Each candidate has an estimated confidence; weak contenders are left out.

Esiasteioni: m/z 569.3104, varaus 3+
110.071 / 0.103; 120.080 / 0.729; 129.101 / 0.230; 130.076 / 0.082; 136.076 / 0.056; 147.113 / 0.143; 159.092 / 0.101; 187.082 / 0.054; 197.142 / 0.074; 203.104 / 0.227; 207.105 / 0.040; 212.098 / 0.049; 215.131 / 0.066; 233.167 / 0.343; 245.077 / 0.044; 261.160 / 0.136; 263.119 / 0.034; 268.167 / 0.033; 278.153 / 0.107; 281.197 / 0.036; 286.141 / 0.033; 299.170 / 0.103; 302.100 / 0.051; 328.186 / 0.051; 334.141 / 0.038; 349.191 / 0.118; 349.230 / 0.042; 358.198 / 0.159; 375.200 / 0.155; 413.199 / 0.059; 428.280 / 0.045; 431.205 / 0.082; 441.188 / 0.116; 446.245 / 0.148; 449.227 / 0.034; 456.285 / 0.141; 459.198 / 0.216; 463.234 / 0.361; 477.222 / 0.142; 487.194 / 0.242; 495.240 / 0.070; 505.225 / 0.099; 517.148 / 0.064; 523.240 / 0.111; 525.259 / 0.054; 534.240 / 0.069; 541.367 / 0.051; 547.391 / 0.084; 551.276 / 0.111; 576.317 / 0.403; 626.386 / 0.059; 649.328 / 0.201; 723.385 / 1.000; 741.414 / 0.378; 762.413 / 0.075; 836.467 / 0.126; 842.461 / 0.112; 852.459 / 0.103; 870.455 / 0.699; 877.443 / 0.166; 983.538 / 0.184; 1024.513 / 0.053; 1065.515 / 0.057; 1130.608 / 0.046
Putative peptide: KLDVLGDEIFINAMK
Reliability: confident, 99%
Lower-ranked matches: none
Mods: none
Molecular formula: C77H128N18O23S
Monoisotopic mass: 1704.9120 Da
Backbone bonds with an ion: 10 of 14
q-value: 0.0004
Precursor neutral mass: 1704.909 Da
Ion assignments: Imm-F 120.080; y1-H2O 129.101; y1 147.113; internal-IF-CO 233.167; internal-DE 245.077; internal-IF 261.160; y2 278.153; internal-LGD 286.141; internal-INA 299.170; internal-GDE 302.100; internal-LDV 328.186; y3 349.191; internal-FIN 375.200; b4 456.285; y4 463.234; y5 576.317; b6 626.386; y6 723.385; b7 741.414; y7 836.467; a8 842.461; b8 870.455; b9 983.538; b10 1130.608

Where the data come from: Protease: trypsin.